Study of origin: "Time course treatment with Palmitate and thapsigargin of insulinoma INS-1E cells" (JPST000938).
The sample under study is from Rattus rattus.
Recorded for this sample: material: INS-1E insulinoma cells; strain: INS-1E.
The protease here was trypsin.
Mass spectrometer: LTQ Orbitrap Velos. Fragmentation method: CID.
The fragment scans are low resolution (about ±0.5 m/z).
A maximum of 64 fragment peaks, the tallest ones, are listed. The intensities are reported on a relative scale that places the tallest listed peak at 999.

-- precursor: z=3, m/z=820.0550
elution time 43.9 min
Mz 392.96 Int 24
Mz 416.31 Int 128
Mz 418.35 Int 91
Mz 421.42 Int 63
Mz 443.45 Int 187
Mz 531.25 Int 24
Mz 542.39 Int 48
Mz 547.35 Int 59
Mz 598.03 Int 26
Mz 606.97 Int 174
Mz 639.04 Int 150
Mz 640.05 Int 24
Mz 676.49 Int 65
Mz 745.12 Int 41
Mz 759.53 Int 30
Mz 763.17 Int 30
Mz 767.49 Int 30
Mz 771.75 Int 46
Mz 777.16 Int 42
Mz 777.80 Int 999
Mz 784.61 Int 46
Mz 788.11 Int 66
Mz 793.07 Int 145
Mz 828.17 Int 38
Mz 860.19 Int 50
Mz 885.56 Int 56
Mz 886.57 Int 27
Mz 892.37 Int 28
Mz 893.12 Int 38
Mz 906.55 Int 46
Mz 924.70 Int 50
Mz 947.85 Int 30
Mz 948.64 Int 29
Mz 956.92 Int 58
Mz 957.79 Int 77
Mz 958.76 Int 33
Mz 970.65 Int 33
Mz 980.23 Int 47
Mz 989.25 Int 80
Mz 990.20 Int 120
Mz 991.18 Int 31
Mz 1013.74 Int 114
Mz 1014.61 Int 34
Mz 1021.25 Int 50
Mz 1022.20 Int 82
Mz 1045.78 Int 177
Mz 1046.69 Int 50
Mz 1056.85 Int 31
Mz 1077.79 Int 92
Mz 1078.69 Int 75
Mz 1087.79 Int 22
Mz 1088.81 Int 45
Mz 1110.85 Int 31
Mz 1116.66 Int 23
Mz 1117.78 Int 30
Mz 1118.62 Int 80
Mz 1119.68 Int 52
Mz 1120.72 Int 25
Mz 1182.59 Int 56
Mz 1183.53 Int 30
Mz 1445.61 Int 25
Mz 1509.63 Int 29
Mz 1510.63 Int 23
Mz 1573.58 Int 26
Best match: [iTRAQ8plex]-LEEM[Oxidation]FPDEM[Oxidation]DTPRDVAAR - 0.99
Elemental formula: C96[13C]7H164N27[15N]O37S2; Calculated monoisotopic mass: 2457.1459 Da; Error: -1.1 ppm; Explained intensity: 24%; Cleavages seen: 9 of 17; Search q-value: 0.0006
Peak identities:
Mz 392.96 Int 24 [?]
Mz 416.31 Int 128 [y4+]
Mz 418.35 Int 91 [b1+]
Mz 421.42 Int 63 [?]
Mz 443.45 Int 187 [y8++]
Mz 531.25 Int 24 [y5+]
Mz 542.39 Int 48 [?]
Mz 547.35 Int 59 [b2+]
Mz 598.03 Int 26 [?]
Mz 606.97 Int 174 [?]
Mz 639.04 Int 150 [y11++]
Mz 640.05 Int 24 [?]
Mz 676.49 Int 65 [b3+]
Mz 745.12 Int 41 [y13++]
Mz 759.53 Int 30 [?]
Mz 763.17 Int 30 [?]
Mz 767.49 Int 30 [y7-NH3+]
Mz 771.75 Int 46 [?]
Mz 777.16 Int 42 [?]
Mz 777.80 Int 999 [?]
Mz 784.61 Int 46 [y7+]
Mz 788.11 Int 66 [?]
Mz 793.07 Int 145 [?]
Mz 828.17 Int 38 [?]
Mz 860.19 Int 50 [?]
Mz 885.56 Int 56 [y8+]
Mz 886.57 Int 27 [?]
Mz 892.37 Int 28 [?]
Mz 893.12 Int 38 [?]
Mz 906.55 Int 46 [?]
Mz 924.70 Int 50 [?]
Mz 947.85 Int 30 [?]
Mz 948.64 Int 29 [?]
Mz 956.92 Int 58 [?]
Mz 957.79 Int 77 [?]
Mz 958.76 Int 33 [?]
Mz 970.65 Int 33 [b5+]
Mz 980.23 Int 47 [?]
Mz 989.25 Int 80 [?]
Mz 990.20 Int 120 [?]
Mz 991.18 Int 31 [?]
Mz 1013.74 Int 114 [?]
Mz 1014.61 Int 34 [?]
Mz 1021.25 Int 50 [?]
Mz 1022.20 Int 82 [b14++]
Mz 1045.78 Int 177 [?]
Mz 1046.69 Int 50 [?]
Mz 1056.85 Int 31 [?]
Mz 1077.79 Int 92 [?]
Mz 1078.69 Int 75 [?]
Mz 1087.79 Int 22 [?]
Mz 1088.81 Int 45 [?]
Mz 1110.85 Int 31 [?]
Mz 1116.66 Int 23 [?]
Mz 1117.78 Int 30 [?]
Mz 1118.62 Int 80 [?]
Mz 1119.68 Int 52 [?]
Mz 1120.72 Int 25 [?]
Mz 1182.59 Int 56 [b7+]
Mz 1183.53 Int 30 [b7+ isotope]
Mz 1445.61 Int 25 [?]
Mz 1509.63 Int 29 [?]
Mz 1510.63 Int 23 [?]
Mz 1573.58 Int 26 [b10+]